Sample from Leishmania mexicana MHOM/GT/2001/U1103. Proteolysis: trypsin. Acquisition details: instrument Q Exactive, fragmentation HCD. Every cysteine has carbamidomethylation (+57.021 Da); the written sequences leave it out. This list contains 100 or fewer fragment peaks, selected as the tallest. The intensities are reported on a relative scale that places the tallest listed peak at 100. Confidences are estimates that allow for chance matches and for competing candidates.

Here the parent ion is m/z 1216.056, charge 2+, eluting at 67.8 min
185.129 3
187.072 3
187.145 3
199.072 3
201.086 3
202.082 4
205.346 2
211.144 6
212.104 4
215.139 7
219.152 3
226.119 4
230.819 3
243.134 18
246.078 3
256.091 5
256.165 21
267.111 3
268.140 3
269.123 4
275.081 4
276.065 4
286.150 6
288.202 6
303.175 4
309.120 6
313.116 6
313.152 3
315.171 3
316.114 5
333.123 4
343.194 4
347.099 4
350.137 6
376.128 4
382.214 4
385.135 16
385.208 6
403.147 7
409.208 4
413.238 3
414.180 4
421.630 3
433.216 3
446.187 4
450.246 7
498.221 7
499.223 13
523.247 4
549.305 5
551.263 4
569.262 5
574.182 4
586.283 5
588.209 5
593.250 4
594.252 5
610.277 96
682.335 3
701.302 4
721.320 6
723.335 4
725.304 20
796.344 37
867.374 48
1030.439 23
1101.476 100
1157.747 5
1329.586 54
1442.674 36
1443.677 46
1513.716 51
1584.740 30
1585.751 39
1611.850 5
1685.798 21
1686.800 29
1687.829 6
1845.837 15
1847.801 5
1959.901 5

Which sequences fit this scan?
{"AALESNCTAALIDAYAADCFQR": "99%"}

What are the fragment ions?
AL internal = 185.129, DA internal = 187.072, SN internal = 202.082, LE-CO internal = 215.139, LE internal = 243.134, b3 = 256.165, NC internal = 275.081, DC internal = 276.065, y2-NH3 = 286.150, y2 = 303.175, CTA internal = 333.123, DAY internal = 350.137, NCT internal = 376.128, b4 = 385.208, ALID internal = 413.238, y3-NH3 = 433.216, y3 = 450.246, b6-NH3 = 569.262, b6 = 586.283, y4-NH3 = 593.250, y4 = 610.277, y5 = 725.304, y6 = 796.344, y7 = 867.374, y8 = 1030.439, y9 = 1101.476, y11 = 1329.586, y12 = 1442.674, y12 M+1 = 1443.677, y13 = 1513.716, y14 = 1584.740, y14 M+1 = 1585.751, y15 = 1685.798, y15 M+1 = 1686.800, y16 = 1845.837

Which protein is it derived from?
IQ calmodulin-binding motif family protein (LMXM_33_2030, E9B4Y8), residues 906 to 927.